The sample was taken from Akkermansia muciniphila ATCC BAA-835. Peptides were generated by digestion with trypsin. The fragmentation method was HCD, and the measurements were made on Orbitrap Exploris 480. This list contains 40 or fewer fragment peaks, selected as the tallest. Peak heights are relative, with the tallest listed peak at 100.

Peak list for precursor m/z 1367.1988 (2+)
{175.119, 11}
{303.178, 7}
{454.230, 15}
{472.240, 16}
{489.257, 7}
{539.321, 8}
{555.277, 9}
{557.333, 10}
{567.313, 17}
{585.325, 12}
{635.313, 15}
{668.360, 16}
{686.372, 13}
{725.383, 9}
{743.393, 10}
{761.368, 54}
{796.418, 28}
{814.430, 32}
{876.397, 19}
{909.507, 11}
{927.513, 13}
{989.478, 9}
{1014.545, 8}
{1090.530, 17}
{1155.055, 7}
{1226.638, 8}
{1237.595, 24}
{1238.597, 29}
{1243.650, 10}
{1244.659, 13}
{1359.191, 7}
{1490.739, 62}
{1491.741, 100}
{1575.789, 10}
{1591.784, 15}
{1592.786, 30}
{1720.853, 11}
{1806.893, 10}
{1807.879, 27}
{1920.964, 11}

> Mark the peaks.
175.119 -> y(1) | 303.178 -> y(2) | 489.257 -> y(3) | 761.368 -> y(7) | 876.397 -> y(8) | 989.478 -> y(9) | 1090.530 -> y(10) | 1237.595 -> y(11) | 1490.739 -> y(14) | 1591.784 -> y(15) | 472.240 -> b(5) | 585.325 -> b(6) | 686.372 -> b(7) | 743.393 -> b(8) | 814.430 -> b(9) | 927.513 -> b(10) | 1014.545 -> b(11) | 1243.650 -> b(13) | 454.230 -> b(5)-H2O | 567.313 -> b(6)-H2O | 668.360 -> b(7)-H2O | 725.383 -> b(8)-H2O | 796.418 -> b(9)-H2O | 909.507 -> b(10)-H2O | 557.333 -> a(6) | 1238.597 -> y(11) 13C | 1244.659 -> b(13) 13C | 1491.741 -> y(14) 13C

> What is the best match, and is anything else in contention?
AGIETLTGALSQTPGVFTLDGGGTWQR (prob. 0.99)

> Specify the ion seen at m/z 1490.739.
The signal at m/z 1490.739 corresponds to y(14), namely the last 14 residues (PGVFTLDGGGTWQR), charge 1+.

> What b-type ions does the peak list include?
b5, b6, b7, b8, b9, b10, b11 and b13.